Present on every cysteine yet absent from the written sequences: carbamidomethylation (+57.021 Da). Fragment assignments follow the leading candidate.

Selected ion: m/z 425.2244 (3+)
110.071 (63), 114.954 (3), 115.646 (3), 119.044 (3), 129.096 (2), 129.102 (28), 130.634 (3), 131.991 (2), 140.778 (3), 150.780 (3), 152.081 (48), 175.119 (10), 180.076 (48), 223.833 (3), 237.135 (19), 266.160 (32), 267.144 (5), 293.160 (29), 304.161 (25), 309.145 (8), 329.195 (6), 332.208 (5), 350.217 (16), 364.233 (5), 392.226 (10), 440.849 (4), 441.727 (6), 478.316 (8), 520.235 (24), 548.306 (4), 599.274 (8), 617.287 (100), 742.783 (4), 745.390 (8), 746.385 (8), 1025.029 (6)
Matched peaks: 175.119: y1 +R | 304.161: y2 +E | 520.235: y4 +SE | 617.287: y5 +P | 309.145: y5^2 | 745.390: y6 +K | 441.727: y7^2 +H | 180.076: b1 +[+42.0106]-H | 293.160: b2 +L | 392.226: b3 +V | 329.195: b5^2 +HK | 599.274: y5-H2O | 152.081: a1 | 364.233: a3 | 237.135: int VH | 266.160: int HK | 350.217: int LVH | 478.316: int LVHK | 110.071: immonium H
Best candidate: [+42.0106]-HLVHKPSEER
Assignment confidence: confident
Mods: acetylation on the N-terminus | Formula: C55H88N18O17 | Theoretical neutral mass: 1272.6575 Da | Precursor mass error: -4.8 ppm | Explained intensity: 84% | Cleavages seen: 8 of 9 | Organism: Homo sapiens | Observed mass: 1272.651 Da | Order not shown by the fragments: S7-E8

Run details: This one is from Homo sapiens. The protease used was trypsin. Fragmentation by HCD.